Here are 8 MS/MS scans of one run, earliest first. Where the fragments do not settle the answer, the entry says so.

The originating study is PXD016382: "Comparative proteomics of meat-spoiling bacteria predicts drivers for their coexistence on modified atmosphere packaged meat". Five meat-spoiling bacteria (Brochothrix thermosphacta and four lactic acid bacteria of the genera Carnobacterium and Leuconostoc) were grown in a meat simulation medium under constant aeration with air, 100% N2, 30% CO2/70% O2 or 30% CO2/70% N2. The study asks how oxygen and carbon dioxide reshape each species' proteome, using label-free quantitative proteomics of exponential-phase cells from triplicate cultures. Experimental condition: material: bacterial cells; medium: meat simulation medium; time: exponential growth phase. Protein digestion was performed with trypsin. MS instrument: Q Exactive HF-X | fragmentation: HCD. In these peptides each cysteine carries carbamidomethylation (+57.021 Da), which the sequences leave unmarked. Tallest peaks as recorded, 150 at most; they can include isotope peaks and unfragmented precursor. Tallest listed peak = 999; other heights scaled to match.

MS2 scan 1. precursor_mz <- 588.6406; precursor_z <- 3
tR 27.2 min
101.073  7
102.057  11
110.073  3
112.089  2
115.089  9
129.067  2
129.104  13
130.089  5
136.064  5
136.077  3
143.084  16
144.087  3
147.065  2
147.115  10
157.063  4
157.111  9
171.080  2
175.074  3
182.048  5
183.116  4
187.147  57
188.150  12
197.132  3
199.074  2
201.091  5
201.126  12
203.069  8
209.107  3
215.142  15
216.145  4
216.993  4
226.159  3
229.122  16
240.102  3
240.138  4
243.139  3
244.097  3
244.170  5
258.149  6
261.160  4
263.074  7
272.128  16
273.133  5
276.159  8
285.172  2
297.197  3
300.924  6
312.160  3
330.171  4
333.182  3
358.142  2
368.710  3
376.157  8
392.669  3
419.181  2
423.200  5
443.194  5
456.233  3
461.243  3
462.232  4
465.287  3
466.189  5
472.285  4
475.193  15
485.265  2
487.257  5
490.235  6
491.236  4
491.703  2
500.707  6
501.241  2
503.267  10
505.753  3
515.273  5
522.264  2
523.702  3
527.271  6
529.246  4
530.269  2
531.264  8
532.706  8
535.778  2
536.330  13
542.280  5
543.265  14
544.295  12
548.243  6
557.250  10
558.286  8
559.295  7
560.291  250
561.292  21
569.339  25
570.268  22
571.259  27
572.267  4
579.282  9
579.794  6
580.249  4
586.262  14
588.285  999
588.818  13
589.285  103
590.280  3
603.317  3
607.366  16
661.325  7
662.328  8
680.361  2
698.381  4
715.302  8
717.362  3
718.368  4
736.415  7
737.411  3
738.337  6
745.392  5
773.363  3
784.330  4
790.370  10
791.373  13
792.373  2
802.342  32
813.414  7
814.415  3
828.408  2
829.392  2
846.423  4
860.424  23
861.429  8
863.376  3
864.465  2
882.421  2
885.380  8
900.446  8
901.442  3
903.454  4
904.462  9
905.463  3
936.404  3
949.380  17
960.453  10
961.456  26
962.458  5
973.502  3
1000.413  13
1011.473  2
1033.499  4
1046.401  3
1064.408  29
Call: MKAEKAAEIEAQADEK via the M+2 peak
How sure: high, 85%
Alternatives: another sequence or form, very low, 15%
Bond coverage: 5 of 15
Matched peaks:
101.073	immonium Q
102.057	immonium E
129.104	y1-H2O
130.089	y1-NH3
147.115	y1
258.149	y2-H2O
276.159	y2
543.265	y10-H2O^2
579.282	y11-NH3^2
661.325	y6
662.328	y6 iso1
790.370	y7
791.373	y7 iso1
792.373	y7 iso2
903.454	y8
904.462	y8 iso1
905.463	y8 iso2

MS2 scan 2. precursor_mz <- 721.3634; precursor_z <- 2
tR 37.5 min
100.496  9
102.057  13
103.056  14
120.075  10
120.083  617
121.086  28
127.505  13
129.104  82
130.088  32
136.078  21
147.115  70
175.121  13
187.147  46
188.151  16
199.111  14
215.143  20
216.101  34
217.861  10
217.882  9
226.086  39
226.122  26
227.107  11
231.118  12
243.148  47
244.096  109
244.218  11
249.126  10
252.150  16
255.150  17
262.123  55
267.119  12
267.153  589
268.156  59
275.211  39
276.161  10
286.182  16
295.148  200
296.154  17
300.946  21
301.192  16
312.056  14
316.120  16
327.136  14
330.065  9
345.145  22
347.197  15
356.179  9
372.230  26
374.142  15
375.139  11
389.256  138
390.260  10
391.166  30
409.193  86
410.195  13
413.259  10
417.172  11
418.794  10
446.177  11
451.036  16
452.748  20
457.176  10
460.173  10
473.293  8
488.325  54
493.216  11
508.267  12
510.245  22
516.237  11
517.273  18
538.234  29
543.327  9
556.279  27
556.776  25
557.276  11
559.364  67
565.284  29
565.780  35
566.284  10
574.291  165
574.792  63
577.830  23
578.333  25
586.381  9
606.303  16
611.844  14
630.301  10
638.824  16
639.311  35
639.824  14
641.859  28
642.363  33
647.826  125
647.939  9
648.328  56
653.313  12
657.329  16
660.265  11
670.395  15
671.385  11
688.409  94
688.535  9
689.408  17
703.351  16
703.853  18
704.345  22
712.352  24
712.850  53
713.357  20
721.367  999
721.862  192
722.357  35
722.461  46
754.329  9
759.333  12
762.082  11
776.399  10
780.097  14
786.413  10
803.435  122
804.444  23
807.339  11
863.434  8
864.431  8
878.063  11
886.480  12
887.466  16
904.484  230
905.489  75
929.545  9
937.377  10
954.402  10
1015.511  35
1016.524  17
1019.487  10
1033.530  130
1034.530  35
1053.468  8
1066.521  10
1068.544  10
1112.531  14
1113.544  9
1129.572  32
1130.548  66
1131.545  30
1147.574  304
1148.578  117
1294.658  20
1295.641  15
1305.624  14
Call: FFNETDEAVNKK
How sure: very high, 99%
Bond coverage: 11 of 11
Matched peaks:
102.057	immonium E
120.083	immonium F
121.086	immonium F iso1
129.104	y1-H2O
130.088	y1-NH3
147.115	y1
216.101	int(NE-CO)
226.086	int(NE-H2O)
243.148	int(NK)
244.096	int(NE)
262.123	int(FN)
267.153	a2
268.156	a2 iso1
275.211	y2
295.148	b2
296.154	b2 iso1
316.120	int(DEA)
327.136	int(NET-H2O)
345.145	int(NET)
372.230	y3-NH3
389.256	y3
390.260	y3 iso1
391.166	int(FNE)
409.193	b3
410.195	b3 iso1
413.259	int(AVNK)
452.748	y8^2
460.173	int(NETD)
488.325	y4
508.267	y9-H2O^2
510.245	a4
517.273	y9^2
538.234	b4
559.364	y5
565.284	y10-H2O^2
565.780	y10-NH3^2
566.284	y10-NH3^2 iso1
574.291	y10^2
574.792	y10^2 iso1
638.824	y11-H2O^2
639.311	y11-NH3^2
647.826	y11^2
648.328	y11^2 iso1
670.395	y6-H2O
671.385	y6-NH3
688.409	y6
689.408	y6 iso1
712.352	prec-H2O^2
712.850	prec-NH3^2
713.357	prec-NH3^2 iso1
786.413	y7-NH3
803.435	y7
804.444	y7 iso1
886.480	y8-H2O
887.466	y8-NH3
904.484	y8
905.489	y8 iso1
937.377	b8-NH3
954.402	b8
1015.511	y9-H2O
1033.530	y9
1034.530	y9 iso1
1053.468	b9
1129.572	y10-H2O
1130.548	y10-NH3
1131.545	y10-NH3 iso1
1147.574	y10
1148.578	y10 iso1

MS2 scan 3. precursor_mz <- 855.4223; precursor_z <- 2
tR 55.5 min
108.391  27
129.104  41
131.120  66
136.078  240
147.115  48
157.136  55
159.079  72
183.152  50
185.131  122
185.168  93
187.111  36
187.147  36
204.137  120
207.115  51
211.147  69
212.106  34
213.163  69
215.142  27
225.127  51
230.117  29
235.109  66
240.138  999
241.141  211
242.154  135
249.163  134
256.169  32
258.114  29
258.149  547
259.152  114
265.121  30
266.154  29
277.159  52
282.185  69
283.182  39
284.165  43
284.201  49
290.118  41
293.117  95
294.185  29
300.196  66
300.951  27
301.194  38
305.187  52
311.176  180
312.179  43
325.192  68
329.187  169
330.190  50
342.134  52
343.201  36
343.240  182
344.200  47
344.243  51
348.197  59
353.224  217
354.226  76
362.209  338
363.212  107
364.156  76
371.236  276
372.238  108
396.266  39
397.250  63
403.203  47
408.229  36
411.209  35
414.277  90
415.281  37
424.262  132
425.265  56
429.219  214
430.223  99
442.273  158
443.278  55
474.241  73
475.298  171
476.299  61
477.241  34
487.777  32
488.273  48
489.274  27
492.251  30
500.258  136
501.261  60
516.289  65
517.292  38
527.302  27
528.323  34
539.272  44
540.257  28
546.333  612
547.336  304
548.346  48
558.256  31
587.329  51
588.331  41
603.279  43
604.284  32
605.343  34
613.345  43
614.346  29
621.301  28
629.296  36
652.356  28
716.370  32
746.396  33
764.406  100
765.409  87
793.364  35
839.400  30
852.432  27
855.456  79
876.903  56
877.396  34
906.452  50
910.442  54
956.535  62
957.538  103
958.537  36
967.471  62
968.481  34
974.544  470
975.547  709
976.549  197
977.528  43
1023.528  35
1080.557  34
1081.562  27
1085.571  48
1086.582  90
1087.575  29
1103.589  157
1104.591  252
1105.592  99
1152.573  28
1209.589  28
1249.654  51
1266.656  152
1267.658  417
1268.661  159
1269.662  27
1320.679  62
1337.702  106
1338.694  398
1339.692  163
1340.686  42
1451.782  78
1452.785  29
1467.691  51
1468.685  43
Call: IQEEEIDAEIMNFK via the M+1 peak
How sure: low, 50%
Alternatives: another sequence or form, low, 50%
Matched peaks:
129.104	y1-H2O
147.115	y1
225.127	b2-NH3
242.154	b2
277.159	y2-NH3
294.185	y2
343.201	a3
408.229	y3
539.272	y4
652.356	y5
967.471	y8
968.481	y8 iso1
1080.557	y9
1081.562	y9 iso1
1467.691	y12
1468.685	y12 iso1

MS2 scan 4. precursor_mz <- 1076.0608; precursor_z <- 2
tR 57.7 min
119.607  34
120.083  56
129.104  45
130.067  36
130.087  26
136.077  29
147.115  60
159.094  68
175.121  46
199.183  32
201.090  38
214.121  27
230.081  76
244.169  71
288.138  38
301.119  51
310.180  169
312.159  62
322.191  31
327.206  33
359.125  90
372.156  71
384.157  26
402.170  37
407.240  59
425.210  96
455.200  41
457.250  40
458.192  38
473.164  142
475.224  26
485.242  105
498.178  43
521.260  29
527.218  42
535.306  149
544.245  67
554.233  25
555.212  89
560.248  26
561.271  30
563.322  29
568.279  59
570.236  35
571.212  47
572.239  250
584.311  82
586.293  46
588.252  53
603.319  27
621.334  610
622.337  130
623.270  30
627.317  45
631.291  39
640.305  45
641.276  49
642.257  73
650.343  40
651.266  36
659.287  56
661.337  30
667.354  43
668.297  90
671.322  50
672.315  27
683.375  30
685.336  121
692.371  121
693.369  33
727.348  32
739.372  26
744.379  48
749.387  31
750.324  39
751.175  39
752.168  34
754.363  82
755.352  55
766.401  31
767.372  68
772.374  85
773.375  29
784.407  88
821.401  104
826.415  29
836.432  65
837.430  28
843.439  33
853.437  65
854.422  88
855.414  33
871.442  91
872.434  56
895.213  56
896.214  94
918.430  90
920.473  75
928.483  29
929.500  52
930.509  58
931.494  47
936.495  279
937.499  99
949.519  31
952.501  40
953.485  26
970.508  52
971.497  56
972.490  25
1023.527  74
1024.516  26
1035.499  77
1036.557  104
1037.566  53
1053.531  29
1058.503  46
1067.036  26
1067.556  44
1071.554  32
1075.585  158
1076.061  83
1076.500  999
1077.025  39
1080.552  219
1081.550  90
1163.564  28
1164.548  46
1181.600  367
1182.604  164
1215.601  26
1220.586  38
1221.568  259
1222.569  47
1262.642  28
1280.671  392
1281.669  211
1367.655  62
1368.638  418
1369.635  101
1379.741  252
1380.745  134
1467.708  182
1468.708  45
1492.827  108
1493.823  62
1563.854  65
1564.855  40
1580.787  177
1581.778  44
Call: WTN(deam)GQALVVTGSPFAPVDYK
How sure: high, 95%
Bond coverage: 14 of 19
Matched peaks:
120.083	immonium F
129.104	y1-H2O
130.087	y1-NH3
136.077	immonium Y
147.115	y1
159.094	immonium W
288.138	b2
301.119	int(N(deam)GQ)
310.180	y2
312.159	int(PVD)
372.156	int(N(deam)GQA)
402.170	int(TN(deam)GQ)
425.210	y3
475.224	int(PVDY)
570.236	b5-H2O
588.252	b5
603.319	y5-H2O
621.334	y5
622.337	y5 iso1
631.291	a6
641.276	b6-H2O
642.257	b6-NH3
659.287	b6
692.371	y6
693.369	y6 iso1
744.379	a7
754.363	b7-H2O
755.352	b7-NH3
772.374	b7
773.375	b7 iso1
853.437	b8-H2O
854.422	b8-NH3
871.442	b8
936.495	y8
937.499	y8 iso1
952.501	b9-H2O
953.485	b9-NH3
970.508	b9
1023.527	y9
1071.554	b10
1076.061	prec^2
1080.552	y10
1081.550	y10 iso1
1181.600	y11
1182.604	y11 iso1
1280.671	y12
1281.669	y12 iso1
1379.741	y13
1380.745	y13 iso1
1492.827	y14
1493.823	y14 iso1
1563.854	y15
1564.855	y15 iso1

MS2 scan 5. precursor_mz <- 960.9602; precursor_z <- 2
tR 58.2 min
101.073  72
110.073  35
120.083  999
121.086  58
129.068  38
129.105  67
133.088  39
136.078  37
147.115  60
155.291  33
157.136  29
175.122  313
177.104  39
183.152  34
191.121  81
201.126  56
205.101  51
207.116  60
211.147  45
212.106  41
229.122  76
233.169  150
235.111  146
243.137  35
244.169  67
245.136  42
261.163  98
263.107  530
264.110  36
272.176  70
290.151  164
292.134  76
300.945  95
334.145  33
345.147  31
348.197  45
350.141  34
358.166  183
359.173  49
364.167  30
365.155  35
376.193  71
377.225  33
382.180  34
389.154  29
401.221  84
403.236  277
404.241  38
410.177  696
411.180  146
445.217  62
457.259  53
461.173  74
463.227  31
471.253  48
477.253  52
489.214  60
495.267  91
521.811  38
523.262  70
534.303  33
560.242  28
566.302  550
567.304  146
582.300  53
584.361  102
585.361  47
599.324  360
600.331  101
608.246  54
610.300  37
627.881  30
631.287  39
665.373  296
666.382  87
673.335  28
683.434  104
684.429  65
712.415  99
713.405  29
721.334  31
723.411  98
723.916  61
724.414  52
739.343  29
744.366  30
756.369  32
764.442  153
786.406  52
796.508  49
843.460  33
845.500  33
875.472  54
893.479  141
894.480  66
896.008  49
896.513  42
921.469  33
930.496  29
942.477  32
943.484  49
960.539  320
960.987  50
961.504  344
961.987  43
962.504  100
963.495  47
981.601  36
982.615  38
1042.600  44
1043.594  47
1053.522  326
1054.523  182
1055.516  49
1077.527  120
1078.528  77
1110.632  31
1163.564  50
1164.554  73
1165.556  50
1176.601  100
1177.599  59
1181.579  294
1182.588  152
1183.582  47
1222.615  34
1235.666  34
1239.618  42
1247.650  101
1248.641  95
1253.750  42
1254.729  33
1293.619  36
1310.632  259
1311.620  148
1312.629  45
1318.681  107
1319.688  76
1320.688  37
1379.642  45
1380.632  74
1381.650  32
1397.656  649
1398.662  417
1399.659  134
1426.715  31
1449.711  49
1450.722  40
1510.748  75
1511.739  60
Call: FDFLSEQCEVVYLDR via the M+1 peak
How sure: very high, 99%
Bond coverage: 13 of 14
Matched peaks:
101.073	immonium Q
120.083	immonium F
121.086	immonium F iso1
136.078	immonium Y
175.122	y1
201.126	int(LS)
229.122	int(EV)
233.169	int(FL-CO)
235.111	a2
261.163	int(FL)
263.107	b2
264.110	b2 iso1
290.151	y2
345.147	int(SEQ)
348.197	int(FLS)
376.193	int(DFL)
382.180	a3
389.154	int(CEV)
403.236	y3
404.241	y3 iso1
410.177	b3
411.180	b3 iso1
463.227	int(DFLS)
495.267	a4
523.262	b4
566.302	y4
567.304	y4 iso1
582.300	a5
610.300	b5
665.373	y5
666.382	y5 iso1
721.334	b6-H2O
739.343	b6
764.442	y6
875.472	y7-H2O
893.479	y7
894.480	y7 iso1
1053.522	y8
1054.523	y8 iso1
1163.564	y9-H2O
1164.554	y9-NH3
1165.556	y9-NH3 iso1
1181.579	y9
1182.588	y9 iso1
1183.582	y9 iso2
1310.632	y10
1379.642	y11-H2O
1380.632	y11-NH3
1397.656	y11
1398.662	y11 iso1
1399.659	y11 iso2
1510.748	y12
1511.739	y12 iso1

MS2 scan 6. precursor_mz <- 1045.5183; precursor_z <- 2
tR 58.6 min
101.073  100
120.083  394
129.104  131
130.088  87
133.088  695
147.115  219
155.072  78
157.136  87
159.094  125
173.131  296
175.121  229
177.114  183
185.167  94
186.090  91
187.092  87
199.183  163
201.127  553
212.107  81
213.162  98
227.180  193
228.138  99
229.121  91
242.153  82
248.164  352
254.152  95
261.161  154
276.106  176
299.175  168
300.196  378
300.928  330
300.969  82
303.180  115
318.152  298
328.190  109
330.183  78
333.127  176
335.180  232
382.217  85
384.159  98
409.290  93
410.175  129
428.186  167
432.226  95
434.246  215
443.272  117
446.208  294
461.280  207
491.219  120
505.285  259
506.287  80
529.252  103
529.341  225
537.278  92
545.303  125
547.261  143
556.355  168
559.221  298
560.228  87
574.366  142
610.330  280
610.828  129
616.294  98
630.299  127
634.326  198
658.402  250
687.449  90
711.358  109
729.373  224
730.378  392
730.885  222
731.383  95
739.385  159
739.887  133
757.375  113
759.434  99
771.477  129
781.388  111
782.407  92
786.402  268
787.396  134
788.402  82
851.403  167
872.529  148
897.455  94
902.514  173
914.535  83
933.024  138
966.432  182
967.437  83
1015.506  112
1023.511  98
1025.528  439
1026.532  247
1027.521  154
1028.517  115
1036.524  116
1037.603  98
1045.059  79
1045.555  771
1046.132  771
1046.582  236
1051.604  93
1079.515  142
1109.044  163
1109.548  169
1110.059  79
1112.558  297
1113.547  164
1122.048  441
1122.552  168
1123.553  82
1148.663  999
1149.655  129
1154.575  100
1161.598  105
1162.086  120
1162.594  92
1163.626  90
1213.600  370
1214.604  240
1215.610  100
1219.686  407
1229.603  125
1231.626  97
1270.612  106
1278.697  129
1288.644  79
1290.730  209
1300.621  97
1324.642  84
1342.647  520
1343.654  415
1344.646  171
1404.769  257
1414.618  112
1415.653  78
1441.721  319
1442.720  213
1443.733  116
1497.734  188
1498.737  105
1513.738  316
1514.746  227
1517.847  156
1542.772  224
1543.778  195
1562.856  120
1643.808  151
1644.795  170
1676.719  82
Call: LGM(ox)QTTVETSPFFEAWTK via the M+1 peak
How sure: very high, 99%
Bond coverage: 14 of 17
Matched peaks:
101.073	immonium Q
120.083	immonium F
129.104	y1-H2O
130.088	y1-NH3
147.115	y1
159.094	immonium W
248.164	y2
254.152	b3-CH4SO
318.152	b3
333.127	int(GM(ox)Q)
434.246	y3
446.208	b4
505.285	y4
506.287	y4 iso1
529.252	b5-H2O
547.261	b5
630.299	b6-H2O
634.326	y5
729.373	b7-H2O
730.378	b7-H2O iso1
731.383	b7-H2O iso2
781.388	y6
1025.528	y8
1026.532	y8 iso1
1112.558	y9
1213.600	y10
1214.604	y10 iso1
1215.610	y10 iso2
1324.642	y11-H2O
1342.647	y11
1343.654	y11 iso1
1344.646	y11 iso2
1441.721	y12
1442.720	y12 iso1
1443.733	y12 iso2
1542.772	y13
1543.778	y13 iso1
1643.808	y14

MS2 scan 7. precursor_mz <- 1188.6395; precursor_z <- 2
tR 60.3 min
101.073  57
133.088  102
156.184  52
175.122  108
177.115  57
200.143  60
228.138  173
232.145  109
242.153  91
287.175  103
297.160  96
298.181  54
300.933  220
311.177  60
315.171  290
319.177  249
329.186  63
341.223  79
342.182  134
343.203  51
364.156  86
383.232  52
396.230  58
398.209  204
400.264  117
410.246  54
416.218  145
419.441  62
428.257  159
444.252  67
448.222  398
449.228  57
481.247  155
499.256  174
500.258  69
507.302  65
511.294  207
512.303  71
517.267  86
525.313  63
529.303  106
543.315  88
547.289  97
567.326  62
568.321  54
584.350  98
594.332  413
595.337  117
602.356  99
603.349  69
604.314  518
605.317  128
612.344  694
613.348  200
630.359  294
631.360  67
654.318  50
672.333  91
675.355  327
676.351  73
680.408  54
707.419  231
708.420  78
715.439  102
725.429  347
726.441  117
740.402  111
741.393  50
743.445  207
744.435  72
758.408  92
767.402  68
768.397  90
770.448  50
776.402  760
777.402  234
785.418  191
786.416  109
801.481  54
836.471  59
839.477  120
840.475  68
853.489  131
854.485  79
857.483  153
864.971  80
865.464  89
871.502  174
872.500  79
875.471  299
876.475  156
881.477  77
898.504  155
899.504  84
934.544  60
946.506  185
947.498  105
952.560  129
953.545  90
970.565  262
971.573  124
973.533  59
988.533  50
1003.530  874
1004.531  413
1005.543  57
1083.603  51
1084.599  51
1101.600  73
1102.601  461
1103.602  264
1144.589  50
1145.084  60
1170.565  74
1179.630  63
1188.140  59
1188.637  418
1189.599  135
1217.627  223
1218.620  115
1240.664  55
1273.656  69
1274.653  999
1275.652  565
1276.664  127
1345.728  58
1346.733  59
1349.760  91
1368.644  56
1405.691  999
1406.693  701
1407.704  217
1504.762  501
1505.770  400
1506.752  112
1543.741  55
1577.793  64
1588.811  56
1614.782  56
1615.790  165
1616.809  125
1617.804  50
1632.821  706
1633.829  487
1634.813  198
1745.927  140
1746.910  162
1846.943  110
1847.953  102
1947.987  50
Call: ISGGLTTIQVMGDVGAVTAGVESGR via the M+1 peak
How sure: very high, 99%
Bond coverage: 21 of 24
Matched peaks:
101.073	immonium Q
175.122	y1
200.143	int(QV-CO)
228.138	int(QV)
232.145	y2
242.153	int(IQ)
287.175	a4
297.160	b4-H2O
315.171	b4
319.177	y3
329.186	int(GGLT)
341.223	int(IQV)
343.203	int(TIQ)
400.264	a5
410.246	b5-H2O
428.257	b5
444.252	int(TTIQ)
448.222	y4
449.228	y4 iso1
511.294	b6-H2O
529.303	b6
547.289	y5
602.356	a7
604.314	y6
605.317	y6 iso1
612.344	b7-H2O
613.348	b7-H2O iso1
630.359	b7
631.360	b7 iso1
675.355	y7
725.429	b8-H2O
743.445	b8
776.402	y8
777.402	y8 iso1
853.489	b9-H2O
854.485	b9-H2O iso1
871.502	b9
872.500	b9 iso1
875.471	y9
876.475	y9 iso1
946.506	y10
952.560	b10-H2O
953.545	b10-NH3
970.565	b10
971.573	b10 iso1
1003.530	y11
1004.531	y11 iso1
1005.543	y11 iso2
1083.603	b11-H2O
1084.599	b11-NH3
1102.601	y12
1103.602	y12 iso1
1179.630	prec-NH3^2
1188.140	prec^2
1188.637	prec^2 iso1
1217.627	y13
1218.620	y13 iso1
1273.656	b13
1274.653	y14
1275.652	y14 iso1
1276.664	y14 iso2
1405.691	y15
1406.693	y15 iso1
1407.704	y15 iso2
1504.762	y16
1505.770	y16 iso1
1615.790	y17-NH3
1632.821	y17
1633.829	y17 iso1
1745.927	y18
1846.943	y19
1847.953	y19 iso1

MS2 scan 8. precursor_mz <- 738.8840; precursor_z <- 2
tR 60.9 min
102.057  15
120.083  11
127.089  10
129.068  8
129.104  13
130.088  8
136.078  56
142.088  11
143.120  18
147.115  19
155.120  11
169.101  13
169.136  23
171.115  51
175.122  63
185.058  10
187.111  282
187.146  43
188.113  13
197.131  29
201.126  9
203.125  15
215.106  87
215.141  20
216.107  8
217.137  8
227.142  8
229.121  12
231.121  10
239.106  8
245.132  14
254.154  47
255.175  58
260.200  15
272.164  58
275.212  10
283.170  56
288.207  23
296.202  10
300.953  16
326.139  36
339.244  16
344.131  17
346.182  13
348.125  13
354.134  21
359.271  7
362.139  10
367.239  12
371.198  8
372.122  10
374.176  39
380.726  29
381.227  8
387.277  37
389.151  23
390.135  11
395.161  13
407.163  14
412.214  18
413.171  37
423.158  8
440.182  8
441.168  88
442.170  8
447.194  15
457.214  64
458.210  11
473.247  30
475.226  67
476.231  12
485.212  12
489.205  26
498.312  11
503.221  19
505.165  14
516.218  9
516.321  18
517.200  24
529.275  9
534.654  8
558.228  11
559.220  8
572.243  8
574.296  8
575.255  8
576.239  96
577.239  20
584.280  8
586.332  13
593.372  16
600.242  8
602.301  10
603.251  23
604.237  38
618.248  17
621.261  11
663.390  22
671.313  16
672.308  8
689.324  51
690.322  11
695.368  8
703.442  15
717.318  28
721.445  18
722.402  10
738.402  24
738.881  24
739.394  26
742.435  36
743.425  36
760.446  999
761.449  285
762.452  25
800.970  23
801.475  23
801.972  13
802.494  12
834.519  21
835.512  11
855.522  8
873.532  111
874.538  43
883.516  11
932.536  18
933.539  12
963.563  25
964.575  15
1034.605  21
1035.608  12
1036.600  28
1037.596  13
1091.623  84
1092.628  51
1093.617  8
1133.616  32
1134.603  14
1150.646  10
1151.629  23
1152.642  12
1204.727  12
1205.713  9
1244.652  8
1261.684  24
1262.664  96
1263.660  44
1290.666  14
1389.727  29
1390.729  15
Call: DVEN(-nh3)YIPFEVLR
How sure: moderate, 75%
Alternatives: another sequence or form, very low, 25%
Matched peaks:
102.057	immonium E
120.083	immonium F
136.078	immonium Y
175.122	y1
187.111	a2
188.113	a2 iso1
201.126	int(VE-CO)
215.106	b2
216.107	b2 iso1
217.137	int(PF-CO)
229.121	int(VE)
245.132	int(PF)
288.207	y2
326.139	b3-H2O
372.122	int(EN(-nh3)Y-H2O)
374.176	int(N(-nh3)YI)
380.726	y6^2
381.227	y6^2 iso1
387.277	y3
390.135	int(EN(-nh3)Y)
413.171	a4
423.158	b4-H2O
441.168	b4
442.170	b4 iso1
473.247	int(PFEV)
489.205	int(VEN(-nh3)Y)
498.312	y4-H2O
503.221	int(EN(-nh3)YI)
516.321	y4
576.239	a5
577.239	a5 iso1
586.332	int(PFEVL)
604.237	b5
663.390	y5
689.324	a6
690.322	a6 iso1
717.318	b6
738.881	prec^2
742.435	y6-H2O
743.425	y6-NH3
760.446	y6
761.449	y6 iso1
762.452	y6 iso2
855.522	y7-H2O
873.532	y7
874.538	y7 iso1
1036.600	y8
1037.596	y8 iso1
1133.616	y9
1244.652	y10-H2O
1262.664	y10
1263.660	y10 iso1